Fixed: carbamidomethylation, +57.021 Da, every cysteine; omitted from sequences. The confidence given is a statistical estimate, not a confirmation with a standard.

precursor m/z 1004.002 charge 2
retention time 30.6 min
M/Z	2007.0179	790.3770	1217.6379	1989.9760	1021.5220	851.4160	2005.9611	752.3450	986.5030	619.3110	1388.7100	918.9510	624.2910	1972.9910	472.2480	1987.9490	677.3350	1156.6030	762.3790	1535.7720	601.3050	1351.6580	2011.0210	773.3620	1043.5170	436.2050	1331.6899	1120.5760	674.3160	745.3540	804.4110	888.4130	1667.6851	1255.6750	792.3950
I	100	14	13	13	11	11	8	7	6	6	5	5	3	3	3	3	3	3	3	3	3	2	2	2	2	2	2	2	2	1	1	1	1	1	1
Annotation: 436.2050 (y4); 624.2910 (y6 +ST); 752.3450 (y7 +Q); 851.4160 (y8 +V); 1021.5220 (y10 +GI); 1120.5760 (y11 +V); 1217.6379 (y12 +P); 1331.6899 (y13 +N); 1388.7100 (y14 +G); 1535.7720 (y15 +F); 918.9510 (y18++ +TEA); 472.2480 (b5); 619.3110 (b6 +F); 790.3770 (b8 +GN); 986.5030 (b10 +PV); 1043.5170 (b11 +G); 1156.6030 (b12 +I); 1255.6750 (b13 +V); 601.3050 (b6-H2O); 762.3790 (a8); 2007.0179 (prec)
Interpretation: AVTEAFGNPVGIVQSTSSDK
Match probability: 0.99
Theoretical neutral mass: 2005.9956 Da
Matched intensity: 82%
Stretches of unproven order: A1-V2, T3-A5, S15-T16, S17-K20

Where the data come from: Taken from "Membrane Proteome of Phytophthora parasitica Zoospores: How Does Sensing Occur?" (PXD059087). The sample under study is from Phytophthora nicotianae. Conditions of this sample: material: zoospore flagella membrane fraction; time: zoospore stage; medium: V8 liquid medium, then 2% water agar for 7 days, zoospores released in water; extract: membrane-enriched (Mem-PER), SDS-PAGE gel band in-gel tryptic digest. Peptides were generated by digestion with trypsin. Recorded on timsTOF Pro.